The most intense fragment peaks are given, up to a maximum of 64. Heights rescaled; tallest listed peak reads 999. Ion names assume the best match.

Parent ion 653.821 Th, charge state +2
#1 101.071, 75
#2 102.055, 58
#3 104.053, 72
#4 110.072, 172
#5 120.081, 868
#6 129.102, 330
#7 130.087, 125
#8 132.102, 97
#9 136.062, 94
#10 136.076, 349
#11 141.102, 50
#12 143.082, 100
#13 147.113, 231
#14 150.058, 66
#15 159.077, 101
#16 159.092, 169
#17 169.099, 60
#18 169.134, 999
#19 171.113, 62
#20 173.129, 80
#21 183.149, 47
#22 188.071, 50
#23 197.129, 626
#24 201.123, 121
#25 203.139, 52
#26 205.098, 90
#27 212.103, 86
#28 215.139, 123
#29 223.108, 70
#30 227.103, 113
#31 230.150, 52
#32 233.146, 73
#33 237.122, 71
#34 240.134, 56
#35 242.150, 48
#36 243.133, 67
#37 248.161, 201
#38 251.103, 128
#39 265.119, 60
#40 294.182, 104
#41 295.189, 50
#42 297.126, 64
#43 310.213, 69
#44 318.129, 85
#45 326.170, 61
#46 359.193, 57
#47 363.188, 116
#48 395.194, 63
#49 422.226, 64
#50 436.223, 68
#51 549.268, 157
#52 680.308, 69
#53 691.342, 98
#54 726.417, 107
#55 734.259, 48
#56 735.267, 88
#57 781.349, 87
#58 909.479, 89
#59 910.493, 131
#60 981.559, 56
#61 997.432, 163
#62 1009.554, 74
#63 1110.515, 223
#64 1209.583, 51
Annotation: 147.113 is y1 +K, 248.161 is y2 +T, 363.188 is y3 +D, 549.268 is y4 +W, 680.308 is y5 +M, 781.349 is y6 +T, 997.432 is y8 +SE, 1110.515 is y9 +L, 1209.583 is y10 +V, 197.129 is b2 +PV, 310.213 is b3 +L, 129.102 is y1-H2O, 130.087 is y1-NH3, 230.150 is y2-H2O, 169.134 is a2, 318.129 is int. SET, 102.055 is Imm-E, 104.053 is Imm-M, 159.092 is Imm-W
ID: PVLSETMWDTK
Probability: 99%
PTMs: none; Chemical formula: C58H91N13O19S; Calculated mass: 1305.6275 Da; Intensity explained: 45%; Bond coverage: 9 of 10; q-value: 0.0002; Source protein: Elongation factor 3A (YEF3, P16521); Residues: 173-183; Precursor neutral mass: 1305.627 Da; Peptide ends: one end was not made by the enzyme; Stretches of unproven order: S4-E5

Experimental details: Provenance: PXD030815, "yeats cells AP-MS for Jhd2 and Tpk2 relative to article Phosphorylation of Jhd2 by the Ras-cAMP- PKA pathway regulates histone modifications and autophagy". Sample source (organism): Saccharomyces cerevisiae. Sample details: material: affinity-purified protein complexes from cell lysate; medium: YPD rich medium; time: grown to OD600 1.0; extract: anti-FLAG or IgG bead affinity purification, on-bead trypsin digest. Enzyme: trypsin. Instrument and fragmentation method: Q Exactive HF, HCD.